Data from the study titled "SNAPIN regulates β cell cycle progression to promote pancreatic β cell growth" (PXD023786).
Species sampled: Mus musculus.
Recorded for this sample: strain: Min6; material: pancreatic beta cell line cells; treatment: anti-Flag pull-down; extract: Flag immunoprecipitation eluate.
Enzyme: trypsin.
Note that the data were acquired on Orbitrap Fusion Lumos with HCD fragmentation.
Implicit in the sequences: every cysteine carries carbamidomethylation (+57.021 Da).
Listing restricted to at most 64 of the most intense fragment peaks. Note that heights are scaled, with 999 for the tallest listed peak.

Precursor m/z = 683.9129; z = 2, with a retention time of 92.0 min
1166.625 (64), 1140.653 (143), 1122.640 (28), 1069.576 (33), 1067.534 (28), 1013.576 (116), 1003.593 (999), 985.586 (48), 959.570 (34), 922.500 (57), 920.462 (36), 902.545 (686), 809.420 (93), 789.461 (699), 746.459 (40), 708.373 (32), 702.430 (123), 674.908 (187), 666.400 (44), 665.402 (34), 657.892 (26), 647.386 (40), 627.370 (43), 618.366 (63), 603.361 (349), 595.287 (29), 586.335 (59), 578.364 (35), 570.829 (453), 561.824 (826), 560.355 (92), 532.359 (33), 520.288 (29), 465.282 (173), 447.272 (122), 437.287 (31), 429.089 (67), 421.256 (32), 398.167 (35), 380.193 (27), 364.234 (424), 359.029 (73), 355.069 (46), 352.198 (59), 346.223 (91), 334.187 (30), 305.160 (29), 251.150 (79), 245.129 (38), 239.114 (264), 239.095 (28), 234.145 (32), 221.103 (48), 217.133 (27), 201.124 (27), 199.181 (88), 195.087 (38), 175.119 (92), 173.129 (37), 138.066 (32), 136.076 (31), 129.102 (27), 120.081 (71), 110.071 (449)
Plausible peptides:
1. LLHTISVPALFR (confidence 99%)
Modified residues: none
Chemical formula: C65H107N17O15
Theoretical neutral mass: 1365.8133 Da
Error: -1.5 ppm
Share of listed intensity explained: 86%
Cleavages seen: 8 of 11
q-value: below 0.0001
Protein's organism: Mus musculus
Neutral mass: 1365.811 Da
Residues whose order the peaks leave open: P8-F11
Identified fragments:
175.119	y1
603.361	y5
702.430	y6
789.461	y7
902.545	y8
1003.593	y9
1140.653	y10
570.829	y10++
627.370	y11++
364.234	b3
465.282	b4
578.364	b5
665.402	b6
305.160	y2-NH3
586.335	y5-NH3
985.586	y9-H2O
1122.640	y10-H2O
561.824	y10-H2O++
618.366	y11-H2O++
346.223	b3-H2O
447.272	b4-H2O
560.355	b5-H2O
647.386	b6-H2O
746.459	b7-H2O
199.181	a2
437.287	a4
674.908	prec-H2O++
173.129	internal-IS-CO
201.124	internal-IS
221.103	internal-HT-H2O
239.114	internal-HT
251.150	internal-LH
334.187	internal-LHT-H2O
352.198	internal-LHT
110.071	imm(H)
120.081	imm(F)